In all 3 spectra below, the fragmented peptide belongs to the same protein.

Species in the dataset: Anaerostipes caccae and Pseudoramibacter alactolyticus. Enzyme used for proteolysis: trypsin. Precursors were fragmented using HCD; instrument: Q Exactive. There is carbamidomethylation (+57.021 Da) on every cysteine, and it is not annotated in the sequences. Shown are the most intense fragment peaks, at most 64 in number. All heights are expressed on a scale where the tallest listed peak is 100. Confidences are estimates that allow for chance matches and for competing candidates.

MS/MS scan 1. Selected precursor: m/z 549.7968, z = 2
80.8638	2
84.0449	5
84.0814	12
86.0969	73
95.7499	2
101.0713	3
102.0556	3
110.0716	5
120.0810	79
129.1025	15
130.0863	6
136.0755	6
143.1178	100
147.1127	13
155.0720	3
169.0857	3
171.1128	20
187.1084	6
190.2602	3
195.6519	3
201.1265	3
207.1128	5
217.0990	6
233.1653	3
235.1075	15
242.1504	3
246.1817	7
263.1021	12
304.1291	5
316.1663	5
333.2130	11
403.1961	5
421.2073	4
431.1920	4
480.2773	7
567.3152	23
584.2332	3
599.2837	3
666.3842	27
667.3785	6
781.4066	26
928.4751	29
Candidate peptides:
- GIFDVSFSVK [confident]
Identified fragments:
imm. K-NH3 84.0814
imm. L/I 86.0969
imm. F 120.0810
y1-H2O+ 129.1025
y1-NH3+ 130.0863
a2+ 143.1178
y1+ 147.1127
b2+ 171.1128
int VS 187.1084
int SF-CO 207.1128
int SF-H2O 217.0990
int SF 235.1075
y2+ 246.1817
int FD 263.1021
y3+ 333.2130
int VSFS 421.2073
y4+ 480.2773
y5+ 567.3152
y6+ 666.3842
y7+ 781.4066
y8+ 928.4751

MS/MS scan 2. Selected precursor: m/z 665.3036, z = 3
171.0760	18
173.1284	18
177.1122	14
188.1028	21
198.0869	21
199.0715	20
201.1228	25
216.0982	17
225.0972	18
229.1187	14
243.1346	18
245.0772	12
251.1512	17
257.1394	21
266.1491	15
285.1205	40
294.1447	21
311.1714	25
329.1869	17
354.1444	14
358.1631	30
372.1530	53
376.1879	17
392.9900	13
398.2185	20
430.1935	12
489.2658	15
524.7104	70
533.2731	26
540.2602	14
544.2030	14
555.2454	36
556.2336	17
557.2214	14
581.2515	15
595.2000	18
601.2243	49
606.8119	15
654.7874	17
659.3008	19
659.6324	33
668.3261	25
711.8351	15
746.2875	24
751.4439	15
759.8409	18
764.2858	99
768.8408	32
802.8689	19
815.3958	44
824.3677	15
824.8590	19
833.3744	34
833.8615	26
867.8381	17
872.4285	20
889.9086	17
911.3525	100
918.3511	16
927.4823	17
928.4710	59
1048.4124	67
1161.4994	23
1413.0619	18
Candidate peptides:
- QSLEDLFLHFYGGDSHE [confident]
Identified fragments:
int SL-CO 173.1284
a2+ 188.1028
b2-H2O+ 198.0869
b2-NH3+ 199.0715
int SL 201.1228
b2+ 216.0982
int SH 225.0972
int DL 229.1187
int LE 243.1346
int ED 245.0772
int LH 251.1512
y2+ 285.1205
b3-H2O+ 311.1714
b3+ 329.1869
y3-H2O+ 354.1444
int LED 358.1631
y3+ 372.1530
int DLF 376.1879
int FLH 398.2185
y9++ 524.7104
b9-H2O++ 533.2731
y5+ 544.2030
b5-H2O+ 555.2454
b5-NH3+ 556.2336
y10++ 581.2515
y6+ 601.2243
b10-H2O++ 606.8119
y11++ 654.7874
parent-H2O+++ 659.3008
parent-NH3+++ 659.6324
b6-H2O+ 668.3261
y13-H2O++ 759.8409
y7+ 764.2858
y13++ 768.8408
b14-H2O++ 802.8689
b7-H2O+ 815.3958
y14-H2O++ 824.3677
y14++ 833.3744
y15++ 889.9086
y8+ 911.3525
b8-H2O+ 928.4710
y9+ 1048.4124
y10+ 1161.4994

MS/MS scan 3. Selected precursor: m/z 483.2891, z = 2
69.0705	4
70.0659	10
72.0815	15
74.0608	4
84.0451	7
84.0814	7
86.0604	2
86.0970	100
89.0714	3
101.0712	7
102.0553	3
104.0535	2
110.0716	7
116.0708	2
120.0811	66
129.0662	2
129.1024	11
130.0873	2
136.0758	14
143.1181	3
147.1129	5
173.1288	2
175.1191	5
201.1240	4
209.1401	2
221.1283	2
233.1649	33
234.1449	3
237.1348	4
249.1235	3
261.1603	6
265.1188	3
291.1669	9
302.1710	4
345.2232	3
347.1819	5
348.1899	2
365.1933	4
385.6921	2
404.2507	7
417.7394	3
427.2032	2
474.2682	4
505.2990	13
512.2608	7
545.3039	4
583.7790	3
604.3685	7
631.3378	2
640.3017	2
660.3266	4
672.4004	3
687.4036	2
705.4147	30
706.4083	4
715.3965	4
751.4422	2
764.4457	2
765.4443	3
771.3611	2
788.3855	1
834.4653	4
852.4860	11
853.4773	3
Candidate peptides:
- IFTVTLGSK [confident]
Identified fragments:
imm. V 72.0815
imm. T 74.0608
imm. K-NH3 84.0814
imm. L/I 86.0970
imm. F 120.0811
y1-H2O+ 129.1024
y1-NH3+ 130.0873
y1+ 147.1129
int TV-CO 173.1288
int TV 201.1240
int FT-CO 221.1283
a2+ 233.1649
y2+ 234.1449
int FT 249.1235
b2+ 261.1603
y3+ 291.1669
int TVT 302.1710
int FTV 348.1899
y4+ 404.2507
y8-H2O++ 417.7394
y5+ 505.2990
y6+ 604.3685
y7-H2O+ 687.4036
y7+ 705.4147
y8+ 852.4860

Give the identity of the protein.
ABC transporter, ATP-binding protein (ANACAC_03753, B0MJE1, Anaerostipes caccae).

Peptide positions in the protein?
GIFDVSFSVK (18-27), IFTVTLGSK (223-231), QSLEDLFLHFYGGDSHE (280-296).

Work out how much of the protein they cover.
36 of 296 residues; coverage 12%.